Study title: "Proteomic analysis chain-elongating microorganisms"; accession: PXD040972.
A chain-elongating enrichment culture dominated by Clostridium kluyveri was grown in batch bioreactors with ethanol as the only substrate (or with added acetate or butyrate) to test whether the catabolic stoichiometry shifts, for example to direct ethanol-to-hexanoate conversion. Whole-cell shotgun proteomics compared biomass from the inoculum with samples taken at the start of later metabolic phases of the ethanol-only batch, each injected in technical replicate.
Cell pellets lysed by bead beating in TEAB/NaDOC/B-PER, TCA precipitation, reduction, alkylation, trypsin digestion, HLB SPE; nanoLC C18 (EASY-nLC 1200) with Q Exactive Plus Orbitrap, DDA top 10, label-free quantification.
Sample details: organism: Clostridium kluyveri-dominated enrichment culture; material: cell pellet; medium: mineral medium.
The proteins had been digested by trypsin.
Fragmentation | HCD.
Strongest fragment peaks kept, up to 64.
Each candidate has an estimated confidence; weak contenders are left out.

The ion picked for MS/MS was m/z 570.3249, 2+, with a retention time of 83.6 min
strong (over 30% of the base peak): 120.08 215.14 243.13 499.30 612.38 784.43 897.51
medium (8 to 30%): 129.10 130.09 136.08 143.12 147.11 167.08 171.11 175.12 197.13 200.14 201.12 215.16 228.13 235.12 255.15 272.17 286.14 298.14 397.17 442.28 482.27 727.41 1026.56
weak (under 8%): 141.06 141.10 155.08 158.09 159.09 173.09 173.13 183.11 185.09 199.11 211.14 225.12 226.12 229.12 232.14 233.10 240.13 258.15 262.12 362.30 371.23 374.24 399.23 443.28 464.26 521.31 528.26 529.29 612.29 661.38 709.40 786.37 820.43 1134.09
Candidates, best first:
1. LELGDIGGIPR (confidence 99%)
Mods: none | Monoisotopic mass: 1138.6346 Da | Matched intensity: 66% | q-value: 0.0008
Fragment assignments: 215.14 a2, 243.13 b2, 897.51 y9, 499.30 y5, 612.38 y6, 784.43 y8, 272.17 y2, 286.14 int LGD, 255.15 y2-NH3, 175.12 y1, 442.28 y4, 727.41 y7, 143.12 int LG-CO, 482.27 y5-NH3, 201.12 int DI-CO, 1026.56 y10, 228.13 int IGG, 171.11 int LG, 158.09 y1-NH3, 528.26 b5, 229.12 int DI, 225.12 b2-H2O, 709.40 y7-H2O, 211.14 int IP